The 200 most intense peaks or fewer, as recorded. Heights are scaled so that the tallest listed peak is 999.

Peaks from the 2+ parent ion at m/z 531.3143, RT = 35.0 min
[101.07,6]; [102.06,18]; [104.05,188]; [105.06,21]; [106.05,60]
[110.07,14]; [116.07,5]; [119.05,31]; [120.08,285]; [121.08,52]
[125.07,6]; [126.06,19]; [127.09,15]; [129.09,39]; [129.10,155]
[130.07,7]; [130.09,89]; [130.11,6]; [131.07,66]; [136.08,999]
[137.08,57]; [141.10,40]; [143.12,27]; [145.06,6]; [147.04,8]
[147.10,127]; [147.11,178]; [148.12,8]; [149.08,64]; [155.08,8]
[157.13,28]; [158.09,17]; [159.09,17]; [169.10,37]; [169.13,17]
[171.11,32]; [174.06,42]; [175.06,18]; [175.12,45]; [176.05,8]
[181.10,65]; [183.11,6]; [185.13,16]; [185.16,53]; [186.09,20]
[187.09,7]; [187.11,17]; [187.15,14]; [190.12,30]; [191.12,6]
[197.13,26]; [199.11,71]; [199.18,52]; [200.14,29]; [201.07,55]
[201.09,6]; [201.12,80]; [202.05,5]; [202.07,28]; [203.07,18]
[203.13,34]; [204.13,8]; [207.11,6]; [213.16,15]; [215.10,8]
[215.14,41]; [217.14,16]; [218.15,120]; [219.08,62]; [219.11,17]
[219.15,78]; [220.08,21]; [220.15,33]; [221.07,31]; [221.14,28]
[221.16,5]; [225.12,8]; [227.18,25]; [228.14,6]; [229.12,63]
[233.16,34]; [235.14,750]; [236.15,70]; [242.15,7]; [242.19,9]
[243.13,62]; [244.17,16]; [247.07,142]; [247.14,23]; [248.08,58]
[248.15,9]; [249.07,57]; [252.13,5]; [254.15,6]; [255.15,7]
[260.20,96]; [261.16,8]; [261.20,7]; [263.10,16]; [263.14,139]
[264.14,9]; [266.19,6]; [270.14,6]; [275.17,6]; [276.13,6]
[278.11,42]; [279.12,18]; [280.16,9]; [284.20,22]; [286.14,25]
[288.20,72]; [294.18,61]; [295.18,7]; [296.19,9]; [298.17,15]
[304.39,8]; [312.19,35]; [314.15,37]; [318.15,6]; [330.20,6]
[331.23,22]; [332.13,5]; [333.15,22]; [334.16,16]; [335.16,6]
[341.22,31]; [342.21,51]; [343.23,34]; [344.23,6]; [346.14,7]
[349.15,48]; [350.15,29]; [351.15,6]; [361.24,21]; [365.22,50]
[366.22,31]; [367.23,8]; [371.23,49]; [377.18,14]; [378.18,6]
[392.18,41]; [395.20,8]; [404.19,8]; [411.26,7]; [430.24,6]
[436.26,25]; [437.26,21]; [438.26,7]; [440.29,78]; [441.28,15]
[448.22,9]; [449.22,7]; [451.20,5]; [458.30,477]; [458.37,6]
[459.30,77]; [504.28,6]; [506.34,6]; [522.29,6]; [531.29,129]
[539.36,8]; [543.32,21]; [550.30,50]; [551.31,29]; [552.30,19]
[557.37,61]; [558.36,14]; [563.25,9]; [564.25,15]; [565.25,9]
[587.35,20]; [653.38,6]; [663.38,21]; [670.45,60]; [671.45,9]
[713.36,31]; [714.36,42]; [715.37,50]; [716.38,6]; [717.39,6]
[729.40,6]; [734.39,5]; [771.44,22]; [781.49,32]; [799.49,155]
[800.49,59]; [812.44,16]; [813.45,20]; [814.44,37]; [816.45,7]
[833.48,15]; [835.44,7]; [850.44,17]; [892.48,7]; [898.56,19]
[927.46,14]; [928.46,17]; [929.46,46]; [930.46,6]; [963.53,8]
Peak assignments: 147.11 [y1 +K], 260.20 [y2 +I], 361.24 [y3 +T], 458.30 [y4 +P], 557.37 [y5 +V], 670.45 [y6 +L], 799.49 [y7 +E], 898.56 [y8 +V], 263.14 [b2 +YV], 392.18 [b3 +E], 129.10 [y1-H2O], 130.09 [y1-NH3], 242.19 [y2-H2O], 440.29 [y4-H2O], 221.14 [y4-NH3 2+], 539.36 [y5-H2O], 781.49 [y7-H2O], 235.14 [a2], 169.13 [internal-VP-CO], 171.11 [internal-PT-CO], 181.10 [internal-PT-H2O], 185.16 [internal-LV-CO], 187.15 [internal-TI-CO], 197.13 [internal-VP], 199.11 [internal-PT], 201.12 [internal-VE-CO], 213.16 [internal-LV], 215.14 [internal-TI], 225.12 [internal-EL-H2O], 229.12 [internal-VE], 243.13 [internal-EL], 280.16 [internal-VPT-H2O], 294.18 [internal-PTI-H2O], 298.17 [internal-VPT], 312.19 [internal-PTI], 411.26 [internal-LVPT], 102.06 [immonium E], 136.08 [immonium Y], 130.11 [y1-H2O 13C], 137.08 [immonium Y 13C], 148.12 [y1 13C], 236.15 [a2 13C], 261.20 [y2 13C], 264.14 [b2 13C], 459.30 [y4 13C], 671.45 [y6 13C], 800.49 [y7 13C]
Possible peptides: {"YVELVPTIK": 0.99}
Mods: none | Monoisotopic mass: 1060.6168 Da | Precursor mass error: -2.6 ppm | Backbone bonds with an ion: 8 of 8 | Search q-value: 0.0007 | Observed mass: 1060.614 Da | Residues the ladder does not order: none

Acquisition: In terms of species, the sample is from Prorocentrum donghaiense. The sample: material: cells (field phytoplankton); setting: coastal sea, dinoflagellate bloom area; extract: tryptic peptides, high-pH reversed-phase fraction. Protease used: trypsin. Instrument = Q Exactive HF; fragmentation = HCD.